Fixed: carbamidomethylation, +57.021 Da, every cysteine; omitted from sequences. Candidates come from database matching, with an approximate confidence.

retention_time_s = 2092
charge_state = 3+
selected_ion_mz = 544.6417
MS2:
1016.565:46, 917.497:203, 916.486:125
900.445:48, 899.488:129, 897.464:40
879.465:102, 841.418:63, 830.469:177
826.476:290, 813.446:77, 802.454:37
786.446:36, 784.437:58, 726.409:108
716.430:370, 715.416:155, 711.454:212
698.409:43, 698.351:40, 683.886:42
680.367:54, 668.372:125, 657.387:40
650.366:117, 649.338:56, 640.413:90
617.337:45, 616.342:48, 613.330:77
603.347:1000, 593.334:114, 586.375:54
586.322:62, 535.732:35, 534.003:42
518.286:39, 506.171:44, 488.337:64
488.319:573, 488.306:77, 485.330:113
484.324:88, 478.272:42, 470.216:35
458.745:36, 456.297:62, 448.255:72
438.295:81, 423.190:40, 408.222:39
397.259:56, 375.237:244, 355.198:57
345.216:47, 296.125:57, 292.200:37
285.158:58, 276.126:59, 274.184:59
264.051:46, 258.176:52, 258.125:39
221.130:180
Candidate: TFAKPAVSNLDLTVR
Match probability: 0.99
Mods: none; Calculated mass: 1630.9043 Da; Backbone bonds with an ion: 9 of 14; From protein: ABC transporter ATP-binding protein (CCNA_00881, A0A0H3C816); Observed mass: 1630.903 Da
Labelled peaks: {"274.184": "y2", "375.237": "y3", "488.319": "y4", "603.347": "y5", "716.430": "y6", "830.469": "y7", "917.497": "y8", "1016.565": "y9", "448.255": "b4", "616.342": "b6", "715.416": "b7", "802.454": "b8", "916.486": "b9", "458.745": "b9^2+", "586.322": "y5-NH3", "698.409": "y6-H2O", "813.446": "y7-NH3", "899.488": "y8-H2O", "683.886": "y13-NH3^2+", "784.437": "b8-H2O", "221.130": "a2", "355.198": "PAVS internal"}

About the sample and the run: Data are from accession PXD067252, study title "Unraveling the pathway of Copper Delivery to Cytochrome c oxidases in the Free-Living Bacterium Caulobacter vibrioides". The analysed material came from Caulobacter vibrioides NA1000. Recorded for this sample: strain: NA1000; material: whole cells. The proteins underwent trypsin digestion. MS/MS acquired on timsTOF Pro.